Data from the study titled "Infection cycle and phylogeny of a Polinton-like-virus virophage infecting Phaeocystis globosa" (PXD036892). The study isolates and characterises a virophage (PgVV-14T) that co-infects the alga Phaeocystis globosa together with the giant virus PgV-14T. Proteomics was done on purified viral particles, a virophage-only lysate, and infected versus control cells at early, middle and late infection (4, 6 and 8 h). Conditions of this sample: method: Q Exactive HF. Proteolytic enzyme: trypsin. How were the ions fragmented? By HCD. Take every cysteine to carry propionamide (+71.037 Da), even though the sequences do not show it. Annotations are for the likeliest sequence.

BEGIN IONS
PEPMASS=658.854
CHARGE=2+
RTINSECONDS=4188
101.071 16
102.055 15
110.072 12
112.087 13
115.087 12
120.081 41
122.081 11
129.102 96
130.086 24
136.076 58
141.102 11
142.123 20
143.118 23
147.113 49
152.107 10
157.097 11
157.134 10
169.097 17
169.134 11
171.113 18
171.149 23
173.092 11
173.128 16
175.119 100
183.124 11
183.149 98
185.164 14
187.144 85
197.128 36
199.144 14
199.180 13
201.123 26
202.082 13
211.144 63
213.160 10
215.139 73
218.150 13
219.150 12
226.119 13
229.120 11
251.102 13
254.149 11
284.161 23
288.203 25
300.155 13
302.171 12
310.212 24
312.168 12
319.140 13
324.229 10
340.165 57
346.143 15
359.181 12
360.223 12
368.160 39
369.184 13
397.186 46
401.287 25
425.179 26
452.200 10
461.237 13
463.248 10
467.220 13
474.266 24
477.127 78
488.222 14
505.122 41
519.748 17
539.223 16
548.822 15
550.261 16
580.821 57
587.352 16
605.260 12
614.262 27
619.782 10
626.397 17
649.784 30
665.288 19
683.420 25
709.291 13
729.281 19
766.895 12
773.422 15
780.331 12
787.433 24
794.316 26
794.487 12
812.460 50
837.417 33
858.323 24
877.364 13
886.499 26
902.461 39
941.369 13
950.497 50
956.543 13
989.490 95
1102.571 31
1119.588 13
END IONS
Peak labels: E immonium (102.055), y_1-H2O (129.102), y_1-NH3 (130.086), y_1 (147.113), a_2 (187.144), b_2-H2O (197.128), y_2-NH3 (201.123), b_2 (215.139), y_2 (218.150), int TIS-H2O (284.161), int TIS (302.171), b_3-H2O (310.212), y_4 (360.223), y_5 (474.266), y_6 (587.352), y_8 (787.433), y_9 (902.461), y_10 (989.490), y_11 (1102.571)
Call: LTISDEALNAAAK (confidence 0.99)
Elemental formula: C56H97N15O21; Matched intensity: 28%; Bonds covered: 9 of 12; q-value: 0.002; Observed mass: 1315.693 Da